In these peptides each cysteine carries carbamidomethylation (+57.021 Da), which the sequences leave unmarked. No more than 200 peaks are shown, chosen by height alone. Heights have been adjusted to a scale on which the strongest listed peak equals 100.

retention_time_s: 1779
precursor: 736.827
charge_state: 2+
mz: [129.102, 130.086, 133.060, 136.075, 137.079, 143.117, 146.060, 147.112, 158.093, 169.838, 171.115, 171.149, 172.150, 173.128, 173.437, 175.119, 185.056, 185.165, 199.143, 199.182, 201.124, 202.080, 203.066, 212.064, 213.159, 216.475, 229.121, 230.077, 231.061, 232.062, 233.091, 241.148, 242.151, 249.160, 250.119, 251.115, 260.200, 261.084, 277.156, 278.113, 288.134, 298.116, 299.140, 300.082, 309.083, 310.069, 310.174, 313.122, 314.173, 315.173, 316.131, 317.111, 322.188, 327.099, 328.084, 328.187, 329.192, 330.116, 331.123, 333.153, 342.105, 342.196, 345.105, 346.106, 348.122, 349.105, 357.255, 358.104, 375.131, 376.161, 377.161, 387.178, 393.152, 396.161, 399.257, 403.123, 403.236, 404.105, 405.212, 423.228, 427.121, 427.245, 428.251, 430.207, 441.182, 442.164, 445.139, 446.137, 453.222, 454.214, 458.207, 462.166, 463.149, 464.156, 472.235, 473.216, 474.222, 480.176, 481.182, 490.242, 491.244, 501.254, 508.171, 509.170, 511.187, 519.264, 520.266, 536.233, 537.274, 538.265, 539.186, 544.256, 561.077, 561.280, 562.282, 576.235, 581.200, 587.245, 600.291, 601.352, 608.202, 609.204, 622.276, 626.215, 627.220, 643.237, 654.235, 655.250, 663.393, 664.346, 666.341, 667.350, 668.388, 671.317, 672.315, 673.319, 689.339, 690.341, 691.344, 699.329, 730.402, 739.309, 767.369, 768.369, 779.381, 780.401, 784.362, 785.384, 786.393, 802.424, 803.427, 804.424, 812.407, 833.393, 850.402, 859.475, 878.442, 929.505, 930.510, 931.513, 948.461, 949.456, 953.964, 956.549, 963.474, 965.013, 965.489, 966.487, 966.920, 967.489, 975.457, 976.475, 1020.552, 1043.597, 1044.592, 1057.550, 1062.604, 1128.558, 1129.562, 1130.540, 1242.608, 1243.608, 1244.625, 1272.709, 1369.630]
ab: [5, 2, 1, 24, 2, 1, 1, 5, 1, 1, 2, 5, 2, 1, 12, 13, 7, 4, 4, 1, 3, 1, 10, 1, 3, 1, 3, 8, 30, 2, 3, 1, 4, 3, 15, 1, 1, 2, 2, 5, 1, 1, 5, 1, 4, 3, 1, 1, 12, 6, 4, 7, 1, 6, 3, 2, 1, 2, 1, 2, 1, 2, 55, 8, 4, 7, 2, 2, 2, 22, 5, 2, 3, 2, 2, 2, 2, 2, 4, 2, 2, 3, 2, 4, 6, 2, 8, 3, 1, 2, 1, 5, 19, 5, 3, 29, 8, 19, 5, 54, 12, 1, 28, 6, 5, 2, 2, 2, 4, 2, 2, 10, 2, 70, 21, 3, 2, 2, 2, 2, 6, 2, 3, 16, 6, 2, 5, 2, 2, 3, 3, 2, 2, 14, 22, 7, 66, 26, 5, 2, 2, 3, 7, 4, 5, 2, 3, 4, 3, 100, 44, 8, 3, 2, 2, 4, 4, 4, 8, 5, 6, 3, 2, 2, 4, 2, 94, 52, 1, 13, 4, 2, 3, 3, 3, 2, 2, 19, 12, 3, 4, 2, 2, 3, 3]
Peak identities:
| m/z | ion |
|---|---|
| 175.119 | y(1) |
| 490.242 | y(3) |
| 561.280 | y(4) |
| 689.339 | y(5) |
| 802.424 | y(6) |
| 965.489 | y(7) |
| 1128.558 | y(8) |
| 231.061 | b(2) |
| 345.105 | b(3) |
| 508.171 | b(4) |
| 158.093 | y(1)-17 |
| 376.161 | y(2)-17 |
| 472.235 | y(3)-18 |
| 473.216 | y(3)-17 |
| 544.256 | y(4)-17 |
| 672.315 | y(5)-17 |
| 948.461 | y(7)-17 |
| 203.066 | a(2) |
| 317.111 | a(3) |
| 480.176 | a(4) |
| 230.077 | internal DN |
| 242.151 | internal LQ |
| 249.160 | internal YL-28 |
| 250.119 | internal NY-28 |
| 277.156 | internal YL |
| 278.113 | internal NY |
| 288.134 | internal PW[Dioxidation]-28 |
| 316.131 | internal PW[Dioxidation] |
| 405.212 | internal YLQ |
| 441.182 | internal NYY |
| 136.075 | imm. Y |
| 137.079 | imm. Y isotope |
| 232.062 | b(2) isotope |
| 346.106 | b(3) isotope |
| 377.161 | y(2)-17 isotope |
| 474.222 | y(3)-17 isotope |
| 481.182 | a(4) isotope |
| 491.244 | y(3) isotope |
| 509.170 | b(4) isotope |
| 562.282 | y(4) isotope |
| 673.319 | y(5)-17 isotope |
| 690.341 | y(5) isotope |
| 691.344 | y(5) 2nd isotope |
| 803.427 | y(6) isotope |
| 804.424 | y(6) 2nd isotope |
| 949.456 | y(7)-17 isotope |
| 966.487 | y(7) isotope |
| 967.489 | y(7) 2nd isotope |
| 1129.562 | y(8) isotope |
What it could be:
1. DDNYYLQAPW[Dioxidation]R (0.90)
PTMs: dioxidation on W10; Formula: C66H89N17O22; Monoisotopic mass: 1471.6368 Da; Explained intensity: 69%; Backbone bonds with an ion: 8 of 10; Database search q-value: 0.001; Source protein: Oxidoreductase, NAD-binding domain protein (wlbA, D5RFG6); Location: 164-174; Observed mass: 1471.639 Da; Order not fixed by the main ion series: P9-W10

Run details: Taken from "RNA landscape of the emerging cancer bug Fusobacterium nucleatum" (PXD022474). Organism: Fusobacterium nucleatum subsp. nucleatum ATCC 23726. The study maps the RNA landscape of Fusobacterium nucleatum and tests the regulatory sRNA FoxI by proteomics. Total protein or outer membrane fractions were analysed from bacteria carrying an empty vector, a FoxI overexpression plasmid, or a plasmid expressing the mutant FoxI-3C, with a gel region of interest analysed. Conditions of this sample: strain: ATCC 23726. Proteins were digested with trypsin. Fragmentation was carried out by HCD, with Orbitrap Fusion as the instrument.